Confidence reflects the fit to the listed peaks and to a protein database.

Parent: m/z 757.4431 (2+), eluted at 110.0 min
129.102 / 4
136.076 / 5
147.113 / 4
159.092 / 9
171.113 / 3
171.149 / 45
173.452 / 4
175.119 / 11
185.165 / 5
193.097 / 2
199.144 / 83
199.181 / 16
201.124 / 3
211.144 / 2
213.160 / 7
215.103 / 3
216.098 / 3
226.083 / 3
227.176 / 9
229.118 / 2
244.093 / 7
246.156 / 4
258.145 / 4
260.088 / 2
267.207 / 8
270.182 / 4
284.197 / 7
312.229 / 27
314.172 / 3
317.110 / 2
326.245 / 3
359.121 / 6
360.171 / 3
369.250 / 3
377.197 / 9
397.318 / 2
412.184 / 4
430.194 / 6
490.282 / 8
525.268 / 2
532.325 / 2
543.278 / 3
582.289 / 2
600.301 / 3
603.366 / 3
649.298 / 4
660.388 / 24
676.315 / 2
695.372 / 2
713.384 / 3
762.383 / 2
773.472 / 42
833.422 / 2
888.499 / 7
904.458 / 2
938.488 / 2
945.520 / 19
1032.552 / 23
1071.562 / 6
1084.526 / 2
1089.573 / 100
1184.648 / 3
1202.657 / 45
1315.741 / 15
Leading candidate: VVILGSGDIGLIMAR
Estimated confidence: 99%
Modified residues: none
Formula: C67H120N18O19S
Calculated mass: 1512.8698 Da
Intensity explained: 82%
Backbone bonds with an ion: 13 of 14
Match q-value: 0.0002
Species: Fusobacterium nucleatum
Precursor neutral mass: 1512.872 Da
Order not fixed by the main ion series: none
Annotation:
* 171.11 = LG internal
* 171.15 = a2
* 175.12 = y1
* 185.17 = VI-CO internal
* 199.14 = b2
* 199.18 = IL-CO internal
* 201.12 = DI-CO internal
* 213.16 = VI internal
* 227.18 = IL internal
* 229.12 = DI internal
* 246.16 = y2
* 258.15 = LGS internal
* 260.09 = SGD internal
* 284.20 = ILG internal
* 312.23 = b3
* 317.11 = GSGD internal
* 326.25 = VIL internal
* 360.17 = y3-NH3
* 377.20 = y3
* 490.28 = y4
* 603.37 = y5
* 660.39 = y6
* 773.47 = y7
* 888.50 = y8
* 945.52 = y9
* 1032.55 = y10
* 1071.56 = y11-H2O
* 1089.57 = y11
* 1184.65 = y12-H2O
* 1202.66 = y12
* 1315.74 = y13

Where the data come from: Taxon: Fusobacterium nucleatum subsp. nucleatum ATCC 23726. Experimental condition: strain: ATCC 23726; material: cells; genome: NZ_CP028109.1. Proteins were cut into peptides with trypsin. Instrument = Orbitrap Fusion; fragmentation = HCD.